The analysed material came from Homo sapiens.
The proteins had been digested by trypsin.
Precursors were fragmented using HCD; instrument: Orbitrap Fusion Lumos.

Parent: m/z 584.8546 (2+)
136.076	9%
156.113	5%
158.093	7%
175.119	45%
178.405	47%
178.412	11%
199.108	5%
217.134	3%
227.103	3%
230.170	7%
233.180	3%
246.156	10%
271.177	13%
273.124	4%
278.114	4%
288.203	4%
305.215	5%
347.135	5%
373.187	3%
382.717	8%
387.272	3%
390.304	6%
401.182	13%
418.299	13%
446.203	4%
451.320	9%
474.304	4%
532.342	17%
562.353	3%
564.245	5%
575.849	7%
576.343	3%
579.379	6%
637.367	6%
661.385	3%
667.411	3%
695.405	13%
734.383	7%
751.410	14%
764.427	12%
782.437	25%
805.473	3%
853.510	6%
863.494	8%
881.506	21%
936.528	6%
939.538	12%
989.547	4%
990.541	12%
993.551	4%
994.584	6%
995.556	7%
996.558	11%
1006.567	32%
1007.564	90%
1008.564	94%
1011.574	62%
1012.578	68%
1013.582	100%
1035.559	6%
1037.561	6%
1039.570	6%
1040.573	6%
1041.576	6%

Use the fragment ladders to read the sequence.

Precursor at m/z 584.8546 and 2+, hence neutral mass 1167.695 Da.

y series read C-terminus first; origin at water plus a proton (19.018):
y1 175.119: +156.101 = R
y2 288.203: +113.084 = L/I
y3 387.272: +99.069 = V
y4 474.304: +87.032 = S
y5 637.367: +163.063 = Y
y6 751.410: +114.043 = N
Subtract the last y ion from the whole peptide (MH+): 417.29 = L/I with the terminal +304.21

In the b series, reading runs from the N-terminus and begins at a proton (1.007):
b1 418.299: +417.292 = L/I with the terminal +304.21
b2 532.342: +114.043 = N
b3 695.405: +163.063 = Y
b4 782.437: +87.032 = S
b5 881.506: +99.069 = V
b6 994.584: +113.078 = L/I
Step from the final b ion to the whole peptide (MH+ - H2O): 156.11 = R

The peptide that matches is (tmtpro)-INYSVLR, with a calculated mass of 1167.694 Da. Note that the steps do not separate L from I.

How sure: almost certain, 99%
Peak assignments:
136.076,immonium Y
158.093,y1-NH3
175.119,y1
271.177,y2-NH3
288.203,y2
305.215,intact tag
387.272,y3
390.304,a1
418.299,b1
474.304,y4
532.342,b2
575.849,prec-H2O 2+
576.343,prec-NH3 2+
637.367,y5
667.411,a3
695.405,b3
734.383,y6-NH3
751.410,y6
764.427,b4-H2O
782.437,b4
853.510,a5
863.494,b5-H2O
881.506,b5
994.584,b6